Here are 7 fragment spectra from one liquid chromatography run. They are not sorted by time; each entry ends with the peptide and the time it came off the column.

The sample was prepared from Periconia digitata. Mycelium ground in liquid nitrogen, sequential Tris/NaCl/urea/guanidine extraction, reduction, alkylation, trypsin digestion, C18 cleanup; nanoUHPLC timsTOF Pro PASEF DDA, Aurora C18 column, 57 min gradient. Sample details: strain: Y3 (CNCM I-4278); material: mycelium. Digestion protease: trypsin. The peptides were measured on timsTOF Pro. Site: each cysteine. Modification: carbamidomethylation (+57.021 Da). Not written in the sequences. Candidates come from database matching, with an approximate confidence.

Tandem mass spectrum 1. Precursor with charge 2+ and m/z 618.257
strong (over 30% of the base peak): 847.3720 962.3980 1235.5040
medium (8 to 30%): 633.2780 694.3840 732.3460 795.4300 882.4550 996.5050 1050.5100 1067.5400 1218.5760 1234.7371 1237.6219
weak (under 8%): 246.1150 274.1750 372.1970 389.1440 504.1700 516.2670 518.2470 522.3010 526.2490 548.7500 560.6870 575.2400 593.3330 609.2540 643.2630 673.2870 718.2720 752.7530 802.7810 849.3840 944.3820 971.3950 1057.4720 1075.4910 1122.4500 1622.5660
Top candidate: CLDDVDDEVR (confident)
Fragment assignments:
mz,ion
518.25,y4
633.28,y5
732.35,y6
847.37,y7
962.40,y8
1075.49,y9
389.14,b3
504.17,b4
718.27,b6
944.38,y8-H2O
1057.47,y9-H2O
609.25,p-H2O²⁺
1235.50,p
Elution time: 18.6 minutes

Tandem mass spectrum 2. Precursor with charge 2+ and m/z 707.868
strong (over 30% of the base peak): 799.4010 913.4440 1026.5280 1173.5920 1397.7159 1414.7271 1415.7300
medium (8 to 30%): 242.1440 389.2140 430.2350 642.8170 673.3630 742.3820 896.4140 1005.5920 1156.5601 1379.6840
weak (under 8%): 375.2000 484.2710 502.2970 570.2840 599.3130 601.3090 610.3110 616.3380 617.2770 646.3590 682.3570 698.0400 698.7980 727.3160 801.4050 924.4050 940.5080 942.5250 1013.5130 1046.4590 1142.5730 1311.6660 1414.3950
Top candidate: IQFINGPNTGPTR (confident)
Fragment assignments:
mz,ion
430.24,y4
742.38,y7
799.40,y8
913.44,y9
1026.53,y10
1173.59,y11
242.14,b2
389.21,b3
502.30,b4
616.34,b5
673.36,b6
896.41,y9-NH3
1156.56,y11-NH3
642.82,y12-NH3²⁺
599.31,b5-NH3
1414.73,p
375.20,internal-FIN
1415.73,p isotope
Elution time: 23.1 minutes

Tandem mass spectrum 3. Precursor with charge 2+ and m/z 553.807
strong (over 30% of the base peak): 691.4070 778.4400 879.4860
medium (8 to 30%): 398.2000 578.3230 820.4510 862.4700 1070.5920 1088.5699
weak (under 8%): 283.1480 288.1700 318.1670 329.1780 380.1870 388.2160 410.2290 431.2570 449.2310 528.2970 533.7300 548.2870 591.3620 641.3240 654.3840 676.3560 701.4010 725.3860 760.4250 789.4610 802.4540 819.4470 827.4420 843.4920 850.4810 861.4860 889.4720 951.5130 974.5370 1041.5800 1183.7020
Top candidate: GGLTSLFLGNK (confident)
Fragment assignments:
mz,ion
431.26,y4
578.32,y5
691.41,y6
778.44,y7
879.49,y8
329.18,b4
676.36,b7
760.43,y7-H2O
398.20,b5-H2O
Elution time: 33.6 minutes

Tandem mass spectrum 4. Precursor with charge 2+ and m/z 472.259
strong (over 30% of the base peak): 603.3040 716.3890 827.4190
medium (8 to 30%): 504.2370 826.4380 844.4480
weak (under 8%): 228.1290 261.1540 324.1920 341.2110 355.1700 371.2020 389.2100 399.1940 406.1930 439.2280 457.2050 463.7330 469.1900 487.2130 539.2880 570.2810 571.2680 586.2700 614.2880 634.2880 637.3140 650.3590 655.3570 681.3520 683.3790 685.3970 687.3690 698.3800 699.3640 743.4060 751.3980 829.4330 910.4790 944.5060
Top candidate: VQLVDQNK (confident)
Fragment assignments:
mz,ion
261.15,y2
389.21,y3
504.24,y4
603.30,y5
716.39,y6
844.45,y7
228.13,b2
341.21,b3
371.20,y3-H2O
487.21,y4-NH3
698.38,y6-H2O
699.36,y6-NH3
826.44,y7-H2O
827.42,y7-NH3
324.19,b3-NH3
Elution time: 10.7 minutes

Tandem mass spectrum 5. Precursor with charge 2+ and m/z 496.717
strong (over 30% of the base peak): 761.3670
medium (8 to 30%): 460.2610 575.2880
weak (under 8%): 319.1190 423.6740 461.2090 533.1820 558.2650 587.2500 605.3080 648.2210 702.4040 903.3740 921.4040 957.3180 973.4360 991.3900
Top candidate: ACWDWVR (confident)
Fragment assignments:
mz,ion
460.26,y3
575.29,y4
761.37,y5
921.40,y6
461.21,y6²⁺
533.18,b4
558.27,y4-NH3
648.22,internal-CWDW
Elution time: 27.8 minutes

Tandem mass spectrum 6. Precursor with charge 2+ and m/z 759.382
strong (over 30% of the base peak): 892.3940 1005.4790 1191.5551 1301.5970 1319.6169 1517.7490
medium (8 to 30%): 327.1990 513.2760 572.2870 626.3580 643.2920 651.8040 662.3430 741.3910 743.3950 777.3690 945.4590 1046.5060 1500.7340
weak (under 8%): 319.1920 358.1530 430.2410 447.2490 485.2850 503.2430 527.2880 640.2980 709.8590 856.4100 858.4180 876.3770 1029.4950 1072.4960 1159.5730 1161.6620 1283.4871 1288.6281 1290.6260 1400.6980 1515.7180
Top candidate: VVQWLDDSQQATK (confident)
Fragment assignments:
mz,ion
319.19,y3
447.25,y4
662.34,y6
777.37,y7
892.39,y8
1005.48,y9
503.24,y9²⁺
1191.56,y10
1319.62,y11
709.86,y12²⁺
327.20,b3
513.28,b4
626.36,b5
741.39,b6
856.41,b7
1301.60,y11-H2O
651.80,y11-NH3²⁺
1400.70,y12-H2O
485.29,a4
1517.75,p
Apparently also in the isolation window: DIEITSDANGAPSVK (2+, m/z 758.87): b5 572.29, y8 743.40, y10 945.46, y11 1046.51, y13 1288.63
Elution time: 24.3 minutes

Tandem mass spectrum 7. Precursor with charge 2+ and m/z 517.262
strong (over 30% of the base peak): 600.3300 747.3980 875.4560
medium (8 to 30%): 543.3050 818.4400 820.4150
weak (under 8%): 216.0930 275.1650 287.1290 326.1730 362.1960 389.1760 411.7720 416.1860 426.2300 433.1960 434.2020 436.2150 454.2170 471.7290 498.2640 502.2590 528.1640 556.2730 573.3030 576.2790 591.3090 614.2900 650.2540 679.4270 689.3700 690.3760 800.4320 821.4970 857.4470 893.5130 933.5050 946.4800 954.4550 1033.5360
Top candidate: SAGAFGPDLAK (confident)
Fragment assignments:
mz,ion
543.31,y5
600.33,y6
747.40,y7
818.44,y8
875.46,y9
946.48,y10
216.09,b3
287.13,b4
434.20,b5
800.43,y8-H2O
857.45,y9-H2O
416.19,b5-H2O
Elution time: 19.1 minutes